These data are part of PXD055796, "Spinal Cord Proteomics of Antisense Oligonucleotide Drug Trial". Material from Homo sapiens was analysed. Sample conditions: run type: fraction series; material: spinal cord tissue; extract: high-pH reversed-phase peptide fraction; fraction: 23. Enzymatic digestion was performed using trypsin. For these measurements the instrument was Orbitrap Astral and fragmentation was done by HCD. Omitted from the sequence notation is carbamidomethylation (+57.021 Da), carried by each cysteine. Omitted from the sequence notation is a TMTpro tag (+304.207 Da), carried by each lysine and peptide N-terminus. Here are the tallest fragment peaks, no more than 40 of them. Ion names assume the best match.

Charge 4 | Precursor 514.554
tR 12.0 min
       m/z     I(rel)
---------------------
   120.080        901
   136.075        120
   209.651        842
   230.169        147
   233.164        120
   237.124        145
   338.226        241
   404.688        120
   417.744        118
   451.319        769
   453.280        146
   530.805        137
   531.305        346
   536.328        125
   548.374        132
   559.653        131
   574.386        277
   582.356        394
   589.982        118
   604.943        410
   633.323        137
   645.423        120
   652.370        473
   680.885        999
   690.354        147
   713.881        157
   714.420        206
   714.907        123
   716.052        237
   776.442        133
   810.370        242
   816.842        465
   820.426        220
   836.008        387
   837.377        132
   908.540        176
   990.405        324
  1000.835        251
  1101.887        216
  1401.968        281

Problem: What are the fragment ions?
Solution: 451.319 is y1 +K, 582.356 is y2 +M, 417.744 is b4(2+), 531.305 is b6(2+) +VQ, 652.370 is b8(2+) +LE, 680.885 is b9(2+) +G

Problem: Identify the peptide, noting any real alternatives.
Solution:
1. RELMVQLEGLMK, firm

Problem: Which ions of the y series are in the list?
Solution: y1 and y2.

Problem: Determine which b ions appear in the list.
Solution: b4, b6, b8 and b9.